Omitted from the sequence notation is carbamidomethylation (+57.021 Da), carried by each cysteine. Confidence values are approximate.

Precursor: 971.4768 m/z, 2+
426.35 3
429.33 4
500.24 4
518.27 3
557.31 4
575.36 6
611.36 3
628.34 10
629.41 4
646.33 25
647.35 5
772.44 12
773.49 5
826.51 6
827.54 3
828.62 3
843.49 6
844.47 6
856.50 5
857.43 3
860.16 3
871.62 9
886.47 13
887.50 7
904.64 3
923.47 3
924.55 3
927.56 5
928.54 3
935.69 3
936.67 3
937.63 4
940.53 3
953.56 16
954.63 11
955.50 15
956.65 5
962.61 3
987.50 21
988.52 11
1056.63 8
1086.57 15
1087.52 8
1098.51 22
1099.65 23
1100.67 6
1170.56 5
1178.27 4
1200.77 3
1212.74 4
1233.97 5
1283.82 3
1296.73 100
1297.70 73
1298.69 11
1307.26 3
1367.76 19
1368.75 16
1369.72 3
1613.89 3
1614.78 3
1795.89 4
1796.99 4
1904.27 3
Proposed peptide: SLQDMAPIVTNPYM(+15.99)AFK [near certain, 99%]
Formula: C87H136N20O26S2 | Calculated mass: 1940.9376 Da | Mass error: +0.7 ppm | Bonds covered: 9 of 16 | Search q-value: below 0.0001 | Observed mass: 1940.939 Da | Order not shown by the fragments: S1-L2, D4-M5, P7-I8, P12-F16
Ions assigned: 426.35 is b4-H2O+, 557.31 is b5-H2O+, 575.36 is b5+, 628.34 is b6-H2O+, 646.33 is b6+, 647.35 is b6+ 13C, 772.44 is y6+, 773.49 is y6+ 13C, 856.50 is b8+, 857.43 is b8+ 13C, 871.62 is y15++, 886.47 is y7+, 887.50 is y7+ 13C, 927.56 is a9+, 937.63 is b9-H2O+, 955.50 is b9+, 956.65 is b9+ 13C, 962.61 is p-H2O++, 987.50 is y8+, 988.52 is y8+ 13C, 1056.63 is b10+, 1086.57 is y9+, 1087.52 is y9+ 13C, 1170.56 is b11+, 1296.73 is y11+, 1297.70 is y11+ 13C, 1367.76 is y12+, 1368.75 is y12+ 13C, 1613.89 is y14+, 1614.78 is y14+ 13C, 1795.89 is b16+, 1796.99 is b16+ 13C

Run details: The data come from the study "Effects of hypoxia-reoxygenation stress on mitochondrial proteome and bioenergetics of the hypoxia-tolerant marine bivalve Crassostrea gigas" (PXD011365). The sample analysed here came from Magallana gigas. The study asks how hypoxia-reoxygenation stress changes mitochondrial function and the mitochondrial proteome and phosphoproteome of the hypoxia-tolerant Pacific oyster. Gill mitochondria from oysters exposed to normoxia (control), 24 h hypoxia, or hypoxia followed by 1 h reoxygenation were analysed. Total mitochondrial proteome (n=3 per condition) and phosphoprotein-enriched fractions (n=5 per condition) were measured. Conditions of this sample: material: gill mitochondria; extract: phosphoprotein-enriched mitochondrial proteins. Digested with trypsin. Fragment m/z values are accurate only to about 0.5.